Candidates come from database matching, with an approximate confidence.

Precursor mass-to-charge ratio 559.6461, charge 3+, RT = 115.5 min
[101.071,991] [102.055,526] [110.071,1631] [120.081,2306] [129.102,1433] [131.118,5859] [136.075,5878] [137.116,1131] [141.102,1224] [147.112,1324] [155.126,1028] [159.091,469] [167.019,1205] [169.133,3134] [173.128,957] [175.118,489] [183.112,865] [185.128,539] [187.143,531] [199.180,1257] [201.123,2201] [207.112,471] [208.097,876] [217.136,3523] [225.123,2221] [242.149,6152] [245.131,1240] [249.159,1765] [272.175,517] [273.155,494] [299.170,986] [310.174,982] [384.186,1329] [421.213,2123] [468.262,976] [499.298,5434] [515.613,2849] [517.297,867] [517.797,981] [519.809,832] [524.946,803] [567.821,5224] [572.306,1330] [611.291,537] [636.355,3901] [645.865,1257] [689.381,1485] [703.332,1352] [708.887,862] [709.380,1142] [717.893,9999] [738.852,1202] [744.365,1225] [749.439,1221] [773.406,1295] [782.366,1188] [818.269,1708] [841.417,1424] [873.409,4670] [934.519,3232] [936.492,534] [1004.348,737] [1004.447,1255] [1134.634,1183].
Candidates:
1. LQGSGVTVNALHPGVAR via the M+1 peak (prob. 90%)
Modifications: none
Explained intensity: 47%
Bonds covered: 10 of 16
From protein: Retinol dehydrogenase 13 (RDH13, Q8NBN7)
Organism: Homo sapiens
Order not shown by the fragments: L1-Q2, G5-V6, N9-A10, P13-A16
Annotated peaks:
[101.071,991][immonium Q] [102.055,526][n/a] [110.071,1631][immonium H] [120.081,2306][n/a] [129.102,1433][n/a] [131.118,5859][n/a] [136.075,5878][n/a] [137.116,1131][n/a] [141.102,1224][n/a] [147.112,1324][n/a] [155.126,1028][n/a] [159.091,469][n/a] [167.019,1205][n/a] [169.133,3134][n/a] [173.128,957][internal-VT-CO] [175.118,489][y1] [183.112,865][internal-VT-H2O] [185.128,539][internal-AL] [187.143,531][n/a] [199.180,1257][n/a] [201.123,2201][internal-VT] [207.112,471][n/a] [208.097,876][n/a] [217.136,3523][n/a] [225.123,2221][b2-NH3] [242.149,6152][b2] [245.131,1240][n/a] [249.159,1765][n/a] [272.175,517][n/a] [273.155,494][n/a] [299.170,986][b3] [310.174,982][n/a] [384.186,1329][n/a] [421.213,2123][n/a] [468.262,976][n/a] [499.298,5434][y5] [515.613,2849][n/a] [517.297,867][y10 2+] [517.797,981][y10 2+ isotope] [519.809,832][n/a] [524.946,803][n/a] [567.821,5224][y11 2+] [572.306,1330][n/a] [611.291,537][n/a] [636.355,3901][y6] [645.865,1257][y13 2+] [689.381,1485][y14 2+] [703.332,1352][n/a] [708.887,862][y15-H2O 2+] [709.380,1142][y15-NH3 2+] [717.893,9999][y15 2+] [738.852,1202][n/a] [744.365,1225][n/a] [749.439,1221][y7] [773.406,1295][y16-NH3 2+] [782.366,1188][n/a] [818.269,1708][n/a] [841.417,1424][n/a] [873.409,4670][n/a] [934.519,3232][y9] [936.492,534][n/a] [1004.348,737][n/a] [1004.447,1255][n/a] [1134.634,1183][y11].

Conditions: Sample from Homo sapiens. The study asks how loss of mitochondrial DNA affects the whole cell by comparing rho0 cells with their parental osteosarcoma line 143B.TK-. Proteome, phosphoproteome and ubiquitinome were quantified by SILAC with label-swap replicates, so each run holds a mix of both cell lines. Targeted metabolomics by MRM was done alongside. The proteins underwent trypsin digestion. Fragmented by HCD.